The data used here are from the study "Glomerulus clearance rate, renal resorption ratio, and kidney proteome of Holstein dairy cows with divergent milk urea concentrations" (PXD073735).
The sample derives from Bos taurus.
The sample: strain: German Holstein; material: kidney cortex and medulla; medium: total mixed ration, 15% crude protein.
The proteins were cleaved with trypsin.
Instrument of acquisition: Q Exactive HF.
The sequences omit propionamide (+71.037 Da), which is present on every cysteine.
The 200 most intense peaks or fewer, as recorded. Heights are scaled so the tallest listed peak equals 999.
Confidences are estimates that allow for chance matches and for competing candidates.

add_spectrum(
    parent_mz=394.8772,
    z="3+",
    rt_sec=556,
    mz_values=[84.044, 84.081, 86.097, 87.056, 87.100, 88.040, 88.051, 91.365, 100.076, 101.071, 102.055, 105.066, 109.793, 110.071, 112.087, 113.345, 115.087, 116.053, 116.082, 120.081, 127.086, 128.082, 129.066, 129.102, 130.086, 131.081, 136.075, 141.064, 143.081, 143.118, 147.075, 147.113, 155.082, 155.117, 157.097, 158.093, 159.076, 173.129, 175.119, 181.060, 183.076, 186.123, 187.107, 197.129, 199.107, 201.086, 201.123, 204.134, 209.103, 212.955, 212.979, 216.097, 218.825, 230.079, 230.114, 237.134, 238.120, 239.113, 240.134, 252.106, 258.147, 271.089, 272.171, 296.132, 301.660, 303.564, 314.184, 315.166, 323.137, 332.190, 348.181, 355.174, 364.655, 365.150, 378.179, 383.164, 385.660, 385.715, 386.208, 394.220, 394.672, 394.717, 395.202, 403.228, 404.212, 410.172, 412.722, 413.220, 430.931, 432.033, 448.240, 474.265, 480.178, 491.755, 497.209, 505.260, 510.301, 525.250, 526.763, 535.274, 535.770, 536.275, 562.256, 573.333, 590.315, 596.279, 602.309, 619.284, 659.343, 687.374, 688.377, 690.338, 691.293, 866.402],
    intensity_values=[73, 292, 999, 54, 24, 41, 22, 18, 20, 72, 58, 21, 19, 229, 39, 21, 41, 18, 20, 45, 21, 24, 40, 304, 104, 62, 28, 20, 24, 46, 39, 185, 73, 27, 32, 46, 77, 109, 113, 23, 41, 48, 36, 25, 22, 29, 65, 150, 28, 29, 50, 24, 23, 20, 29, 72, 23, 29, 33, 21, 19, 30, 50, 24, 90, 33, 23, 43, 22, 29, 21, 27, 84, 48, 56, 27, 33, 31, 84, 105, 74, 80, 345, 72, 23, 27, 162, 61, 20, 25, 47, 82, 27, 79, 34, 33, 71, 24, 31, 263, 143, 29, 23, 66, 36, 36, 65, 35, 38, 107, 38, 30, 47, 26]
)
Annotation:
ion	m/z
y1 +K	147.11
y2 +G	204.13
y3 +Q	332.19
y4 +A	403.23
y5 +A	474.27
y6 +V	573.33
y7 +N	687.37
y8 2+ +H	412.72
y9 2+ +A	448.24
y10 2+ +S	491.76
y11 2+ +S	535.27
b2 +IS	201.12
y1-H2O	129.10
y1-NH3	130.09
y2-H2O	186.12
y2-NH3	187.11
y3-H2O	314.18
y3-NH3	315.17
y4-NH3	386.21
y8-NH3 2+	404.21
y11-NH3 2+	526.76
a2	173.13
int AA-CO	115.09
int SA-CO	131.08
int SA-H2O	141.06
int AA	143.08
int SA	159.08
int AH	209.10
int HN	252.11
int SAH	296.13
int SSAH	383.16
Imm-Q-NH3	84.04
Imm-K-NH3	84.08
Imm-L/I	86.10
Imm-N	87.06
Imm-Q	101.07
Imm-H	110.07
Imm-L/I iso1	87.10
y8 2+ iso1	413.22
y7 iso1	688.38
Proposed sequence: ISSAHNVAAQGK - high
Modifications: none
Error: -4.7 ppm
Explained intensity: 57%
Cleavages seen: 11 of 11
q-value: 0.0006
Specificity: one end was not made by the enzyme